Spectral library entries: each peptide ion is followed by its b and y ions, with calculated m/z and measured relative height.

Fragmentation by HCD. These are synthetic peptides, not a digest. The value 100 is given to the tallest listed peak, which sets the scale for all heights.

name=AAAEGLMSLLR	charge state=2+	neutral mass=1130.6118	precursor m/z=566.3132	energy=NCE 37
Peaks
143.08/66 <b2>
175.12/28 <y1>
214.12/21 <b3>
288.20/8 <y2>
401.29/7 <y3>
488.32/25 <y4>
513.27/2 <b6>
619.36/46 <y5>
732.44/16 <y6>
789.47/100 <y7>
918.51/40 <y8>
989.54/33 <y9>
1060.58/3 <y10>

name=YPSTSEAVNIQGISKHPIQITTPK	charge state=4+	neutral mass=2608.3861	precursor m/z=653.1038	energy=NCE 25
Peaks
147.11/10 <y1>
244.17/8 <y2>
261.12/17 <b2>
449.20/5 <b4>
449.27/23 <y8^2+>
516.64/10 <y14^3+>
517.80/5 <y9^2+>
554.33/19 <y15^3+>
592.34/18 <y16^3+>
625.37/19 <y11^2+>
641.67/19 <b18^3+>
681.91/10 <y12^2+>
687.40/15 <y6>
710.42/100 <y13^2+>
721.07/16 <y20^3+>
736.31/21 <b7>
754.75/12 <y21^3+>
774.45/57 <y14^2+>
783.76/47 <y22^3+>
816.11/22 <y23^3+>
835.38/20 <b8>
856.93/7 <b16^2+>
897.54/11 <y8>
949.43/31 <b9>
1062.51/7 <b10>

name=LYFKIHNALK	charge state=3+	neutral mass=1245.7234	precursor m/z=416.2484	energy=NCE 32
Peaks
147.11/82 <y1>
260.20/23 <y2>
277.15/19 <b2>
291.67/7 <y5^2+>
331.23/12 <y3>
401.73/7 <b6^2+>
412.26/71 <y7^2+>
445.28/39 <y4>
485.80/95 <y8^2+>
494.27/11 <b8^2+>
552.32/12 <b4>
567.33/58 <y9^2+>
582.34/89 <y5>
695.42/100 <y6>
823.51/45 <y7>

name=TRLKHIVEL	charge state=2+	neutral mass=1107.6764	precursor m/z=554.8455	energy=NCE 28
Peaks
132.10/9 <y1>
261.14/14 <y2>
360.21/12 <y3>
375.24/24 <b6^2+>
424.78/100 <b7^2+>
489.30/93 <b8^2+>
499.34/21 <b4>
610.36/12 <y5>
636.39/16 <b5>
749.48/40 <b6>
848.55/33 <b7>

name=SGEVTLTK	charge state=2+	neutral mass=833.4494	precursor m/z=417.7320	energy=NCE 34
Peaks
145.06/74 <b2>
147.11/42 <y1>
231.65/3 <y4^2+>
248.16/100 <y2>
274.10/41 <b3>
281.18/1 <y5^2+>
361.24/40 <y3>
373.17/1 <b4>
462.29/75 <y4>
474.22/1 <b5>
561.36/63 <y5>
690.40/24 <y6>
747.42/30 <y7>

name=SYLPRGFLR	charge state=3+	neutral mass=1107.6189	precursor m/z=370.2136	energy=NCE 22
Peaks
175.12/1 <y1>
251.10/9 <b2>
288.20/1 <y2>
324.70/1 <y5^2+>
364.19/1 <b3>
373.23/40 <y6^2+>
429.77/100 <y7^2+>
492.29/1 <y4>
511.30/18 <y8^2+>

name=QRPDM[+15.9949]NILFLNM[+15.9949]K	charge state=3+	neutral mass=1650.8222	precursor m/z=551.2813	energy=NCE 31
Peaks
147.11/36 <y1>
285.17/13 <b2>
294.15/15 <y2>
322.64/16 <b5^2+>
334.68/4 <y5^2+>
379.67/33 <b6^2+>
391.22/2 <y6^2+>
408.19/29 <y3>
436.21/32 <b7^2+>
492.75/4 <b8^2+>
497.25/14 <b4>
521.28/34 <y4>
644.28/24 <b5>
668.34/89 <y5>
758.33/97 <b6>
781.43/100 <y6>
871.41/32 <b7>
984.49/4 <b8>
1008.55/2 <y8>

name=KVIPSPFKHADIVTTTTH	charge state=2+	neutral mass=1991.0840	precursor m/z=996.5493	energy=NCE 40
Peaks
156.08/100 <y1>
228.17/8 <b2>
257.12/31 <y2>
341.25/15 <b3>
358.17/11 <y3>
459.22/7 <y4>
525.34/2 <b5>
548.28/1 <y10^2+>
560.27/9 <y5>
610.84/2 <b11^2+>
659.34/3 <y6>
667.39/1 <b12^2+>
734.38/1 <y13^2+>
772.42/2 <y7>
887.45/2 <y8>
958.48/3 <y9>
1095.54/4 <y10>
1220.68/2 <b11>
1333.76/1 <b12>

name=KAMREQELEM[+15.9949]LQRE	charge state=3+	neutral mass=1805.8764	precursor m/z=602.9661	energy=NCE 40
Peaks
148.06/36 <y1>
200.14/11 <b2>
304.16/38 <y2>
308.67/11 <b5^2+>
372.69/17 <b6^2+>
432.22/65 <y3>
437.22/43 <b7^2+>
487.28/11 <b4>
493.76/14 <b8^2+>
545.30/100 <y4>
558.28/18 <b9^2+>
692.34/41 <y5>
744.38/34 <b6>
804.38/14 <y12^2+>
821.38/28 <y6>
830.42/17 <b13^2+>
839.90/25 <y13^2+>
873.42/59 <b7>
934.47/11 <y7>
986.51/9 <b8>
1115.55/10 <b9>

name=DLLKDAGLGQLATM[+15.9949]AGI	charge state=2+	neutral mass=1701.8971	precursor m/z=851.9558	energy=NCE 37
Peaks
132.10/25 <y1>
189.12/29 <y2>
229.12/100 <b2>
260.16/21 <y3>
342.20/30 <b3>
407.20/33 <y4>
413.74/5 <b8^2+>
442.25/9 <b9^2+>
470.30/9 <b4>
506.28/27 <b10^2+>
508.24/20 <y5>
562.82/25 <b11^2+>
579.28/5 <y6>
585.32/43 <b5>
648.86/8 <b13^2+>
656.36/34 <b6>
692.36/3 <y7>
713.38/21 <b7>
722.38/2 <b14^2+>
826.47/39 <b8>
877.44/2 <y9>
883.49/16 <b9>
1011.55/70 <b10>
1124.63/13 <b11>
1195.67/6 <b12>

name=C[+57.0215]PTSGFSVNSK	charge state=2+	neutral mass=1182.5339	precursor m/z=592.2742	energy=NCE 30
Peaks
147.11/35 <y1>
234.14/41 <y2>
258.09/36 <b2>
348.19/43 <y3>
359.14/44 <b3>
446.17/5 <b4>
447.26/8 <y4>
512.26/46 <y10^2+>
534.29/42 <y5>
681.36/22 <y6>
737.29/4 <b7>
738.38/80 <y7>
825.41/100 <y8>
926.46/82 <y9>
1023.51/20 <y10>